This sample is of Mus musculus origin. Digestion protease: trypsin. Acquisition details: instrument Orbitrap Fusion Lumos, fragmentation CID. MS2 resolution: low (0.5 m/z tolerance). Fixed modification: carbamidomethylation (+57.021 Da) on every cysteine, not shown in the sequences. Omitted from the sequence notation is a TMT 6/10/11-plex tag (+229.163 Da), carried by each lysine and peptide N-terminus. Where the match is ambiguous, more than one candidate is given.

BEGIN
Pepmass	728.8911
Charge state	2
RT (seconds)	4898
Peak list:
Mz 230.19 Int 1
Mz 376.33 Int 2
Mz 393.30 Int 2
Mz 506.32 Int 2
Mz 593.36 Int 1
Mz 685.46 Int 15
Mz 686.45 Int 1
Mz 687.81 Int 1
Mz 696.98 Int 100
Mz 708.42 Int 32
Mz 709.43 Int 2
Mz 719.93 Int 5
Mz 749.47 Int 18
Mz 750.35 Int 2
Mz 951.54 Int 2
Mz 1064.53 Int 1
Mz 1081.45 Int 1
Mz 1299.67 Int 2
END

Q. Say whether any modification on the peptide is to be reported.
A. Yes, the following: oxidation on M6.

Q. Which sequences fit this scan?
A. YLSDPM[Oxidation]EK
Confidence in the match: 99%

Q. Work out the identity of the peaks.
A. 376.33 = y1, 393.30 = b1, 506.32 = b2, 593.36 = b3, 708.42 = b4, 709.43 = b4 M+1, 719.93 = p-H2O²⁺, 749.47 = y4, 750.35 = y4 M+1, 951.54 = y6, 1081.45 = b7

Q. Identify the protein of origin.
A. Synaptoporin (Synpr, Q8BGN8), residues 210 to 217.

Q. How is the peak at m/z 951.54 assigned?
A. The ion observed at m/z 951.54 is y6. It represents the last 6 residues (SDPMEK), charge 1+.

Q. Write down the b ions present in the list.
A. b1, b2, b3, b4 and b7.

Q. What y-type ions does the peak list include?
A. y1, y4 and y6.